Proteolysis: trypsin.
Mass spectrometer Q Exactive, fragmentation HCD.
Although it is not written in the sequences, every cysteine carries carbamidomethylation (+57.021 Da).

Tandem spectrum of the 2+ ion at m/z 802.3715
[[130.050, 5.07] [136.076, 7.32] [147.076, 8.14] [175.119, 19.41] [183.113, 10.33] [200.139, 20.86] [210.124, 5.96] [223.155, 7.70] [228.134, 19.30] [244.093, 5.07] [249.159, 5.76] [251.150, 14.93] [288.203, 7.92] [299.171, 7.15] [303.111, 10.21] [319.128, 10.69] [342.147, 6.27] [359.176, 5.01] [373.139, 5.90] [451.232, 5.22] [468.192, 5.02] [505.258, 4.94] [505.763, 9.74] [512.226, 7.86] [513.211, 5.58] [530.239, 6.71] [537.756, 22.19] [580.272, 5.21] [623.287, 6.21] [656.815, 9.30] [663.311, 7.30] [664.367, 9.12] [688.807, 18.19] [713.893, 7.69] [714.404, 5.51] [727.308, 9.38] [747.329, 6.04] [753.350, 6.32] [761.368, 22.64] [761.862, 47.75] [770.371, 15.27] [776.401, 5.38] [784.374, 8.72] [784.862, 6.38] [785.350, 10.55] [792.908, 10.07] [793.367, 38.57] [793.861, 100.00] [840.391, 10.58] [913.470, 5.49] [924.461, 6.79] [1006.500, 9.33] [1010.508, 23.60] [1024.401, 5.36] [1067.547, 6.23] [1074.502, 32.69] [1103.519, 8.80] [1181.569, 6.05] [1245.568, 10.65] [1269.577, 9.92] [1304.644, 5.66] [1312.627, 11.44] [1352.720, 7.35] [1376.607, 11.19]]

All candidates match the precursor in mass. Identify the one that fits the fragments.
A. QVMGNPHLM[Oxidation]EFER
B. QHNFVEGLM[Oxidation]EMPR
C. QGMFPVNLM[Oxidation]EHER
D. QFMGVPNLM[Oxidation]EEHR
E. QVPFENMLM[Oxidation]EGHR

A
Count the b and y ions that match: 14 for A, 1 for B, 1 for C, 1 for D and 4 for E.

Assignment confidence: very strong
Matched peaks: 793.861: precursor-NH3 2+, 793.367: precursor-H2O 2+, 1074.502: y8, 1010.508: y8-CH4SO, 537.756: y8 2+, 200.139: a2, 175.119: y1, 228.134: b2, 688.807: y11 2+, 770.371: precursor-CH4SO 2+, 251.150: internal HL, 1376.607: y11, 1245.568: y10, 840.391: y6, 303.111: internal MGN, 727.308: y5, 512.226: b5-H2O, 223.155: internal HL-CO, 663.311: y5-CH4SO, 530.239: b5, 342.147: b3-NH3, 623.287: y10 2+, 1181.569: y10-CH4SO, 747.329: b7-NH3, 210.124: b2-H2O, 513.211: b5-NH3, 451.232: y3, 580.272: y4, 359.176: b3